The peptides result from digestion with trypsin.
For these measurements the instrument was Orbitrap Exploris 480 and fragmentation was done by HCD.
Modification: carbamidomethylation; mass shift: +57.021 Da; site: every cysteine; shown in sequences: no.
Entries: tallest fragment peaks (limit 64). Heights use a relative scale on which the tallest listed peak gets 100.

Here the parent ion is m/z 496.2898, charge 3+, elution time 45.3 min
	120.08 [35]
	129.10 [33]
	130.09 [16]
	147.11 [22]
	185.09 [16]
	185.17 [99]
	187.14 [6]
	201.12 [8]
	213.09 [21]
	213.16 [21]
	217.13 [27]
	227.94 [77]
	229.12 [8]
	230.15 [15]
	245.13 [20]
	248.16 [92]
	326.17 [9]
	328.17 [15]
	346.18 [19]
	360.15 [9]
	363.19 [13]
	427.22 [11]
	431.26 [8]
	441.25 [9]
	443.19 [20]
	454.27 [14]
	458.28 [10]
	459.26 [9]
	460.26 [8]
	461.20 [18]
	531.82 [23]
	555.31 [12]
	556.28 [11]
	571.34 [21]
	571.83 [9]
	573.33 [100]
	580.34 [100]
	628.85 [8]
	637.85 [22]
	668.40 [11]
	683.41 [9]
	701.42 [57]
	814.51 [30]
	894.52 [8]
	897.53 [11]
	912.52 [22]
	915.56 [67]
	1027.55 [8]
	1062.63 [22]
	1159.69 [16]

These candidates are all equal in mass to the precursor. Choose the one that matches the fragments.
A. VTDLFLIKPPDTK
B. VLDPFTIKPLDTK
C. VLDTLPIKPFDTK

The answer is B. Matches (b and y ions) = 4 for A, 14 for B and 7 for C.

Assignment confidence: 0.99
Matched peaks: 147.11: y1, 248.16: y2, 363.19: y3, 573.33: y5, 701.42: y6, 814.51: y7, 915.56: y8, 458.28: y8^2, 1062.63: y9, 531.82: y9^2, 1159.69: y10, 580.34: y10^2, 637.85: y11^2, 213.16: b2, 129.10: y1-H2O, 130.09: y1-NH3, 230.15: y2-H2O, 555.31: y5-H2O, 683.41: y6-H2O, 897.53: y8-H2O, 571.34: y10-H2O^2, 571.83: y10-NH3^2, 628.85: y11-H2O^2, 185.17: a2, 185.09: int(DP-CO), 201.12: int(LD-CO), 213.09: int(DP), 217.13: int(PF-CO), 229.12: int(LD), 245.13: int(PF), 326.17: int(LDP), 328.17: int(PFT-H2O), 346.18: int(PFT), 427.22: int(PLDT), 454.27: int(KPLD), 459.26: int(PFTI), 461.20: int(DPFT), 120.08: imm(F)